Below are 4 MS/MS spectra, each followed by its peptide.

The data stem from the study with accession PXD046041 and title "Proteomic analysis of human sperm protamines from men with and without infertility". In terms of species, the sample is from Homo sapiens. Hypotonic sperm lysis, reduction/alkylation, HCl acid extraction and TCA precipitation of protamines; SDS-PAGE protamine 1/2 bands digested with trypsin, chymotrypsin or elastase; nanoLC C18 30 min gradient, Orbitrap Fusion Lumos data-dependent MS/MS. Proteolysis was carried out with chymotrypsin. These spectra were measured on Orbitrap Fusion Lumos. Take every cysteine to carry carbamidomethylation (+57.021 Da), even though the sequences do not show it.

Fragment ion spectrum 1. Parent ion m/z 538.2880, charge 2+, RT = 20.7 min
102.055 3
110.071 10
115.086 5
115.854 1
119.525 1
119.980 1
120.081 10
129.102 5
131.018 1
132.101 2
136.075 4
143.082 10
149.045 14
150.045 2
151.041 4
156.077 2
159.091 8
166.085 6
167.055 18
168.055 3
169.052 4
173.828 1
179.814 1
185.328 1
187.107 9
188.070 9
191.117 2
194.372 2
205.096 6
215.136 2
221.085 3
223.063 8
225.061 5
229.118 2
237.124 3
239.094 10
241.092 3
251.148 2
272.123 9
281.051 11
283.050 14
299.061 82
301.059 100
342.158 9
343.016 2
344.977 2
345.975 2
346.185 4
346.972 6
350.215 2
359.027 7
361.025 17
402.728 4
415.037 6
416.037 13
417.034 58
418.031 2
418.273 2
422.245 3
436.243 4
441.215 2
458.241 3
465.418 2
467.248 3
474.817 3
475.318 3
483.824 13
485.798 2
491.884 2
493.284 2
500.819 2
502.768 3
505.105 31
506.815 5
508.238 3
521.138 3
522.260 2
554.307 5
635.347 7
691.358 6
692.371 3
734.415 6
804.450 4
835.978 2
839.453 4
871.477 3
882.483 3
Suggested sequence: AAELHLVHW, 99%
Modifications: none
Intensity explained: 17%
Cleavages seen: 8 of 8
Order not shown by the fragments: none
Labelled peaks: immonium E at 102.06, immonium H at 110.07, a2 at 115.09, b2 at 143.08, immonium W at 159.09, y1 at 205.10, b3 at 272.12, y2 at 342.16, y5++ at 346.19, y6++ at 402.73, b8++ at 436.24, y7-H2O++ at 458.24, y7++ at 467.25, y8++ at 502.77, b5 at 522.26, y4 at 554.31, b6 at 635.35, y5 at 691.36, b7 at 734.42, y6 at 804.45, b8 at 871.48

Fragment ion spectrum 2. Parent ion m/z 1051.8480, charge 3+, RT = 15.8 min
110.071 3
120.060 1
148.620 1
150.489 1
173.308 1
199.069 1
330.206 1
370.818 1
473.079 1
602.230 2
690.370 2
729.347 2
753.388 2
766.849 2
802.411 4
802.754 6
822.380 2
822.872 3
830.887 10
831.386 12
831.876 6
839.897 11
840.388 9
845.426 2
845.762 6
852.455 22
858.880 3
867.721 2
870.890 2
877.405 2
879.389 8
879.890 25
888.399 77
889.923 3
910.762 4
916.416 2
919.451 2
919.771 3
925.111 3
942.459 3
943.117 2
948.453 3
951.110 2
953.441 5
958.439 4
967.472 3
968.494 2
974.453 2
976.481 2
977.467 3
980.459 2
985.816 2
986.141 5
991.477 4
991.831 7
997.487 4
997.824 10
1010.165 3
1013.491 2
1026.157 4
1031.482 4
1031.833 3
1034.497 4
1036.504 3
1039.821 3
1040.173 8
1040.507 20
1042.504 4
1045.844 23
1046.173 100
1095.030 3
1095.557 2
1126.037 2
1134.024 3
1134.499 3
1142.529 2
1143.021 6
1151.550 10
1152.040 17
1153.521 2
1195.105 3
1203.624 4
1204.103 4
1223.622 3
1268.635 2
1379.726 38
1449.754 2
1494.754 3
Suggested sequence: QSSSTEERRLHYGENGVQKDVSQRSIY, 90%
Modifications: none
Intensity explained: 42%
Cleavages seen: 7 of 26
Order not shown by the fragments: Q1-E14, Q18-K19, S22-Y27
Labelled peaks: immonium H at 110.07, b2-NH3 at 199.07, b6-H2O at 602.23, y12++ at 690.37, b12-NH3++ at 729.35, y6 at 753.39, b14-NH3++ at 822.38, b14++ at 830.89, b14++ iso1 at 831.39, y7 at 852.46, b15-NH3++ at 879.39, b16++ at 916.42, y8 at 967.47, prec-H2O+++ at 1045.84, prec-NH3+++ at 1046.17, b20-H2O++ at 1142.53, b20-NH3++ at 1143.02, b20++ at 1151.55, y10 at 1223.62, y12 at 1379.73

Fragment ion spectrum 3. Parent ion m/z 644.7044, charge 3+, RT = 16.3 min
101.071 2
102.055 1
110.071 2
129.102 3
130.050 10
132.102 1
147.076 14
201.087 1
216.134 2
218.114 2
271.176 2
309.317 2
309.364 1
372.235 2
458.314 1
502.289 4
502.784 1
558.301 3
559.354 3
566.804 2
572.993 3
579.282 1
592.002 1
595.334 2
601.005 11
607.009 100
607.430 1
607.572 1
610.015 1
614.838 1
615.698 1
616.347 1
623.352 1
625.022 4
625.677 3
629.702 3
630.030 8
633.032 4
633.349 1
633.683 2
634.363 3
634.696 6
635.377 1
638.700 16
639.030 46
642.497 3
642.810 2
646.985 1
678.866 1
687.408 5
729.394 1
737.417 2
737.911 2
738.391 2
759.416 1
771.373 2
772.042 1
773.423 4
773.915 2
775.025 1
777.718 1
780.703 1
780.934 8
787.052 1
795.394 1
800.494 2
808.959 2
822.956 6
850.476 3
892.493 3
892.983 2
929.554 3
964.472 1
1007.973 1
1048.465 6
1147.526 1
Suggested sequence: SKRSTISSREIQTAVRL, 99%
Modifications: none
Intensity explained: 38%
Cleavages seen: 12 of 16
Order not shown by the fragments: T5-R9
Labelled peaks: immonium Q at 101.07, immonium E at 102.06, y1 at 132.10, b2 at 216.13, y2-NH3 at 271.18, b3 at 372.24, y4 at 458.31, b9++ at 502.29, b10-NH3++ at 558.30, y5 at 559.35, b10++ at 566.80, y15+++ at 572.99, b11-NH3++ at 614.84, y16+++ at 615.70, b11++ at 623.35, prec-H2O+++ at 638.70, prec-NH3+++ at 639.03, b12-NH3++ at 678.87, y6 at 687.41, b13-NH3++ at 729.39, y13++ at 737.42, b13++ at 737.91, b14++ at 773.42, y14++ at 780.93, y7 at 800.49, b15++ at 822.96, y15-NH3++ at 850.48, b16-NH3++ at 892.49, y8 at 929.55

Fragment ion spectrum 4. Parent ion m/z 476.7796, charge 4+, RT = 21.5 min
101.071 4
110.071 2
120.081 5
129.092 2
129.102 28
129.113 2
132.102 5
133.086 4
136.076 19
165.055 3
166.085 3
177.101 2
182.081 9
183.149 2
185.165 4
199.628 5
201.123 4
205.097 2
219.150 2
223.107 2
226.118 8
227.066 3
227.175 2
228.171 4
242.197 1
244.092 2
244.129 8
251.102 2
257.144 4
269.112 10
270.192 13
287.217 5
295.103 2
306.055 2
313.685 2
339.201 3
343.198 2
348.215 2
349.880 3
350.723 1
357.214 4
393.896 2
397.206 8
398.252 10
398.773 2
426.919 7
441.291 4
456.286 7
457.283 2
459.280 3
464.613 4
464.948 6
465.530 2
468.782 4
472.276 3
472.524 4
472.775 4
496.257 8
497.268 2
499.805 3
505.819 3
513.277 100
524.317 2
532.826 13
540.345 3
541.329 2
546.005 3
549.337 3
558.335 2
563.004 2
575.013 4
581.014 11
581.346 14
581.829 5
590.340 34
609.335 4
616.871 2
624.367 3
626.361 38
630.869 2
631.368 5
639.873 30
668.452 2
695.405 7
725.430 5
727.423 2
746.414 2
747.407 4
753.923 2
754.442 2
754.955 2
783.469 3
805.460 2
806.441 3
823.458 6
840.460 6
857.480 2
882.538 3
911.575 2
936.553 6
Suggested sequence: RLQDLVDKLQAKVKSY, 99%
Modifications: none
Intensity explained: 73%
Cleavages seen: 13 of 15
Order not shown by the fragments: R1-L2, K12-V13
Labelled peaks: immonium Q at 101.07, a1 at 129.11, immonium Y at 136.08, y1 at 182.08, b3++ at 199.63, int. KV at 228.17, a2 at 242.20, int. QD at 244.09, int. DK at 244.13, y2-H2O at 251.10, b4++ at 257.14, y2 at 269.11, b2 at 270.19, b5++ at 313.69, y6-H2O++ at 339.20, int. VDK at 343.20, int. DKL at 357.21, y10+++ at 393.90, y3 at 397.21, b3 at 398.25, y11+++ at 426.92, y12+++ at 464.61, y12+++ iso1 at 464.95, y8++ at 468.78, prec-H2O++++ at 472.28, prec-NH3++++ at 472.52, prec-NH3++++ iso1 at 472.78, b4-NH3 at 496.26, b4 at 513.28, y9-NH3++ at 524.32, y9++ at 532.83, b9++ at 541.33, b14+++ at 546.01, b15+++ at 575.01, y10-H2O++ at 581.35, y10-NH3++ at 581.83, y10++ at 590.34, b5-NH3 at 609.34, y5 at 624.37, b5 at 626.36, y11-H2O++ at 630.87, y11-NH3++ at 631.37, y11++ at 639.87, y6 at 695.41, b6 at 725.43, y13++ at 753.92, b13++ at 754.44, y7-H2O at 805.46, y7-NH3 at 806.44, y7 at 823.46, b7 at 840.46, y8 at 936.55